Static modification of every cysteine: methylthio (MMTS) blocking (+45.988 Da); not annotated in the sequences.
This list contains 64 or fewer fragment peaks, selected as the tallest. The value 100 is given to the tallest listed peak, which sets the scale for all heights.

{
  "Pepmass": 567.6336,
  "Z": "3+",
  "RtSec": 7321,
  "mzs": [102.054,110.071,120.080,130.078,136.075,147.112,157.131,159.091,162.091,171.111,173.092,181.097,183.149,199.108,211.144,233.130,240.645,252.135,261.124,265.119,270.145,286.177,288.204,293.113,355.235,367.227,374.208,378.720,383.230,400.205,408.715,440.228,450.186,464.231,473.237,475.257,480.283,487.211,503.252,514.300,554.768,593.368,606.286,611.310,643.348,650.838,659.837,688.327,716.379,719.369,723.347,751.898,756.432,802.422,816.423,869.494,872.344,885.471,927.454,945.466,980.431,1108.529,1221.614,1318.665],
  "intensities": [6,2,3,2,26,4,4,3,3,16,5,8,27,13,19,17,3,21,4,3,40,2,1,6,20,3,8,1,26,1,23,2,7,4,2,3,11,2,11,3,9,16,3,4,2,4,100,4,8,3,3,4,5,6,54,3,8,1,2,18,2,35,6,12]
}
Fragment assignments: immonium E = 102.054 | immonium Y = 136.075 | y(1) = 147.112 | a(2) = 171.111 | int(TA) = 173.092 | b(2)-H2O = 181.097 | int(IP-CO) = 183.149 | b(2) = 199.108 | int(IP) = 211.144 | b(3)-H2O = 252.135 | int(YE-CO) = 265.119 | b(3) = 270.145 | int(TAI) = 286.177 | int(YE) = 293.113 | a(4) = 355.235 | int(PIY) = 374.208 | b(4) = 383.230 | y(7)-NH3^2 = 400.205 | y(7)^2 = 408.715 | y(4) = 450.186 | y(8)-H2O^2 = 464.231 | y(8)^2 = 473.237 | b(5) = 480.283 | int(PIYE) = 503.252 | y(9)^2 = 554.768 | b(6) = 593.368 | y(5) = 606.286 | y(10)^2 = 611.310 | y(11)-H2O^2 = 650.838 | y(11)^2 = 659.837 | y(12)^2 = 716.379 | y(6) = 719.369 | y(13)^2 = 751.898 | b(7) = 756.432 | y(14)^2 = 802.422 | y(7) = 816.423 | b(8) = 885.471 | y(8)-H2O = 927.454 | y(8) = 945.466 | y(9) = 1108.529 | y(10) = 1221.614 | y(11) = 1318.665
Ranked matches: {"PTAIPIYEPLRPGCK": 0.99}
Modified residues: only the fixed ones; Chemical formula: C77H125N19O20S2; Calculated monoisotopic mass: 1699.8790 Da; Error: +0.0 ppm; Bonds covered: 12 of 14; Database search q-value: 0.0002; Neutral mass: 1699.879 Da; Residues whose order the peaks leave open: P12-C14

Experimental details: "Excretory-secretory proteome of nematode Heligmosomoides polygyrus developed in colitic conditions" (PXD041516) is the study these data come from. Source species: Heligmosomoides polygyrus bakeri. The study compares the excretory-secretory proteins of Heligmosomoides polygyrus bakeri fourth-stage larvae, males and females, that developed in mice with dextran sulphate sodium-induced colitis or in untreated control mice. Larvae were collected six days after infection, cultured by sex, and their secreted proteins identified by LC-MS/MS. Recorded for this sample: material: excretory-secretory products; time: L4 stage (6 days post infection). Proteolysis was carried out with trypsin. Source instrument: LTQ Orbitrap Elite.